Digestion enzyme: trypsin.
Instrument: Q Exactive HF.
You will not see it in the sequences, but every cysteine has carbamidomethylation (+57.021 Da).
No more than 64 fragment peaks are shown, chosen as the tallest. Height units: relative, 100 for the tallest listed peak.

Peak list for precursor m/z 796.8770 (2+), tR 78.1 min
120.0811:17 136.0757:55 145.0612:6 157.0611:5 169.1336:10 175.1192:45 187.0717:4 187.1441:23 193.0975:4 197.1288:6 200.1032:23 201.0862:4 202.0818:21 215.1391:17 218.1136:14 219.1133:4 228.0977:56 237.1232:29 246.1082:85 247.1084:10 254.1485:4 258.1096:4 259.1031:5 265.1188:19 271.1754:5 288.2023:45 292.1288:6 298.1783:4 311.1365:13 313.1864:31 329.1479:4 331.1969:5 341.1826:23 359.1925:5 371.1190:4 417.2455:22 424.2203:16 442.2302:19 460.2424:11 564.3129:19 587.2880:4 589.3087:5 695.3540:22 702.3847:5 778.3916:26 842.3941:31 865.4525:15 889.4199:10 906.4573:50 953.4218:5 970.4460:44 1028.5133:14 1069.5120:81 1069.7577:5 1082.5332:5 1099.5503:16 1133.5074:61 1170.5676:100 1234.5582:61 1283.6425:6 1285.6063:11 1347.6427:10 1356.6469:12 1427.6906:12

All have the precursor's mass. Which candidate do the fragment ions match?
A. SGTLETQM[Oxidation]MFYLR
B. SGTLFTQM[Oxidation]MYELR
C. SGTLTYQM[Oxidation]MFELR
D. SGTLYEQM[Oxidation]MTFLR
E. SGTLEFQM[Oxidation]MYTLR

SGTLTYQM[Oxidation]MFELR, choice C. b and y ions that find a matching peak: 7 for A, 8 for B, 14 for C, 7 for D and 7 for E.

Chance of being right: 0.98
Peak assignments: 120.0811 is immonium F | 136.0757 is immonium Y | 145.0612 is b2 | 175.1192 is y1 | 187.1441 is int(TL-CO) | 197.1288 is int(TL-H2O) | 215.1391 is int(TL) | 218.1136 is a3 | 228.0977 is b3-H2O | 237.1232 is int(TY-CO) | 246.1082 is b3 | 247.1084 is int(TY-H2O) | 265.1188 is int(TY) | 271.1754 is y2-NH3 | 288.2023 is y2 | 292.1288 is int(YQ) | 331.1969 is a4 | 341.1826 is b4-H2O | 359.1925 is b4 | 417.2455 is y3 | 442.2302 is b5-H2O | 460.2424 is b5 | 564.3129 is y4 | 695.3540 is y5 | 778.3916 is y6-CH4SO | 842.3941 is y6 | 953.4218 is y7-NH3 | 970.4460 is y7 | 1069.5120 is y8-CH4SO | 1133.5074 is y8 | 1170.5676 is y9-CH4SO | 1234.5582 is y9 | 1283.6425 is y10-CH4SO | 1347.6427 is y10